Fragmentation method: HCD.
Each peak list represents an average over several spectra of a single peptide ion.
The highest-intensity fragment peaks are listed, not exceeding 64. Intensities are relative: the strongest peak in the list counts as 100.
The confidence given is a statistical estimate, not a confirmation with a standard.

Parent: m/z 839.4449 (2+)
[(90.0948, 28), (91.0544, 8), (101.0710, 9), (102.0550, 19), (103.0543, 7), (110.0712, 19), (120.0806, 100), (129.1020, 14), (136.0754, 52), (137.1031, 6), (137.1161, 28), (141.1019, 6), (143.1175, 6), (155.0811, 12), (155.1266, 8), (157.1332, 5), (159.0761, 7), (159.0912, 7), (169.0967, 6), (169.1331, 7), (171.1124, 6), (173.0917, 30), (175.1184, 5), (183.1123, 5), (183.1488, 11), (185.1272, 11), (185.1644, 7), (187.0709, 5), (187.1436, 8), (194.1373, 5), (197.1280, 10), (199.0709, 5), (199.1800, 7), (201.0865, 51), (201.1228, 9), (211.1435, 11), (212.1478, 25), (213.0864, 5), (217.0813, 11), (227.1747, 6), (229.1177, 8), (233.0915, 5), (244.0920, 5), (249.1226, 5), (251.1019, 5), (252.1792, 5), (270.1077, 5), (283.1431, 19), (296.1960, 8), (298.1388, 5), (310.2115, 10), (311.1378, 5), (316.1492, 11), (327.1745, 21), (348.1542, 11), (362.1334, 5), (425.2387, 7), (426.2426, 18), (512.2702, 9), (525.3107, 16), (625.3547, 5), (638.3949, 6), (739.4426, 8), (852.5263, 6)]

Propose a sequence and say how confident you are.
AEFYSEVLTIVVDGK(+8.01)
Conf.: near certain

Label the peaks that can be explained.
m/z 120.0806: imm. F
m/z 136.0754: imm. Y
m/z 201.0865: b2
m/z 173.0917: a2
m/z 137.1161: y1-H2O
m/z 212.1478: y2
m/z 327.1745: y3
m/z 102.0550: imm. E
m/z 283.1431: int FY-CO
m/z 426.2426: y4
m/z 525.3107: y5
m/z 316.1492: int SEV
m/z 217.0813: int SE
m/z 348.1542: b3
m/z 201.1228: int EV-CO
m/z 229.1177: int EV
m/z 155.1266: y1
m/z 739.4426: y7
m/z 852.5263: y8
m/z 638.3949: y6
m/z 311.1378: int FY
m/z 298.1388: int SEV-H2O
m/z 199.0709: int SE-H2O
m/z 194.1373: y2-H2O
m/z 233.0915: int YS-H2O
m/z 251.1019: int YS